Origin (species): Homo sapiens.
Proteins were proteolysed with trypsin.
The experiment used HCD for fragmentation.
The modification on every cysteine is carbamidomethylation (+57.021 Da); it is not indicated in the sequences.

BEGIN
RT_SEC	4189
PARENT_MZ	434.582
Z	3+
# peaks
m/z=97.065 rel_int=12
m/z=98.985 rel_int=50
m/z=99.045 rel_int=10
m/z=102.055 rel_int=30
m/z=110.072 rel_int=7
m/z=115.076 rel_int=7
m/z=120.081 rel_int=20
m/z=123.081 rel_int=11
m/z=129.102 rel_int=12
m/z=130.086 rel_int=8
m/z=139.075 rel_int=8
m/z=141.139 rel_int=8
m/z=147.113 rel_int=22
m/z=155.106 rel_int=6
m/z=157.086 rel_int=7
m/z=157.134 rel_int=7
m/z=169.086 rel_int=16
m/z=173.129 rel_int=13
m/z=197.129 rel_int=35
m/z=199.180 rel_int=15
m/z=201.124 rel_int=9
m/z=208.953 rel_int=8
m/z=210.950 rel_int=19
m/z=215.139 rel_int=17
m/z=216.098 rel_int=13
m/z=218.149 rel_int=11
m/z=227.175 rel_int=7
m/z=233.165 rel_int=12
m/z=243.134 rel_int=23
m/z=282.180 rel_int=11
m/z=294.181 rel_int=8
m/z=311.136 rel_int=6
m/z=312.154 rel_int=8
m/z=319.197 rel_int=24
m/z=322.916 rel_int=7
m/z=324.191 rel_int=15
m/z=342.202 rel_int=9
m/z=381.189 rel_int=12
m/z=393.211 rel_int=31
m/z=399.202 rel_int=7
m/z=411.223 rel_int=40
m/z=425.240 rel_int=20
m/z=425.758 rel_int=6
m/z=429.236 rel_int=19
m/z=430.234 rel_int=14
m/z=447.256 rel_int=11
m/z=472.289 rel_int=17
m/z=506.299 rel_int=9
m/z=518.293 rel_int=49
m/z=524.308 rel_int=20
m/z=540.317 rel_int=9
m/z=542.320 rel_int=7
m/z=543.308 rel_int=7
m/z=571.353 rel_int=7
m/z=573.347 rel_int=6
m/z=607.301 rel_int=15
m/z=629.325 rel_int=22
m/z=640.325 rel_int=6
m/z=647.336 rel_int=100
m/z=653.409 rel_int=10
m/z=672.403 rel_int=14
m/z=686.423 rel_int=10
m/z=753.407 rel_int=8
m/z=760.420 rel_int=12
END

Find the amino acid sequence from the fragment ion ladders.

Precursor: m/z 434.582; charge: 3+; neutral mass: 1300.724 Da.

Stepping through the y ions from the C-terminus, beginning from water plus a proton (19.018):
y1 147.113: +128.095 = K
y2 218.149: +71.036 = A
y3 319.197: +101.048 = T
y4 447.256: +128.059 = Q
y5 518.293: +71.037 = A
y6 647.336: +129.043 = E
y7 760.420: +113.084 = L/I
From the last y ion to the intact peptide (MH+): 541.31 = a gap of unknown composition

b series, reading in from the N-terminus, initial value a proton (1.007):
b2 243.134: +242.127 = maybe E + L/I, or K + N; order not shown
b3 342.202: +99.068 = V
b4 429.236: +87.034 = S
b5 542.320: +113.084 = L/I

Together the steps give (242.127 Da)VSLLEAQTAK, with each open stretch written as its mass. L is written for L/I.

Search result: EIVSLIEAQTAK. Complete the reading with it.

- EI: calculated 242.127, observed 242.127
The whole peptide comes to 1300.724 Da, against 1300.724 measured.

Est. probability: 0.99
Matched peaks: 147.11 is y1+ | 218.15 is y2+ | 319.20 is y3+ | 447.26 is y4+ | 518.29 is y5+ | 647.34 is y6+ | 760.42 is y7+ | 243.13 is b2+ | 342.20 is b3+ | 429.24 is b4+ | 542.32 is b5+ | 129.10 is y1-H2O+ | 130.09 is y1-NH3+ | 201.12 is y2-NH3+ | 430.23 is y4-NH3+ | 629.33 is y6-H2O+ | 324.19 is b3-H2O+ | 411.22 is b4-H2O+ | 524.31 is b5-H2O+ | 102.06 is a1+ | 215.14 is a2+ | 199.18 is int LI-CO | 227.18 is int LI